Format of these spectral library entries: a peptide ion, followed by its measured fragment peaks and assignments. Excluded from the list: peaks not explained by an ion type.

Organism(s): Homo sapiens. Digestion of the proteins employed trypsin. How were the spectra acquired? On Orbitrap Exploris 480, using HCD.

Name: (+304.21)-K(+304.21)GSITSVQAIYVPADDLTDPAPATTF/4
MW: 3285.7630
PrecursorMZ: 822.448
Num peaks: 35
120.081 6 immonium F
136.076 29 immonium Y
141.102 10 int(PA-CO)
166.086 5 y1+
169.097 18 int(PA)
175.108 3 int(TT-CO)
185.092 4 int(TT-H2O)
203.103 6 int(TT)
228.134 3 int(VQ)
252.134 8 int(PAT-H2O)
267.134 7 y2+
270.145 11 int(PAT)
284.124 9 int(PAD)
305.214 2 tag ion
337.187 3 int(PAPA)
371.193 3 int(PATT)
399.151 15 int(PADD)
441.289 4 b3++
497.831 8 b4++
512.235 5 int(PADDL)
518.261 4 y5-H2O+
536.272 15 y5+
548.354 11 b5++
582.865 19 b6-H2O++
591.871 36 b6++
613.283 2 int(PADDLT)
632.400 10 b7-H2O++
641.405 35 b7++
704.362 3 y7+
705.434 65 b8++
731.947 2 b9-H2O++
740.953 100 b9++
797.494 28 b10++
879.026 7 b11++
1281.802 2 b7+
Confidence: 99%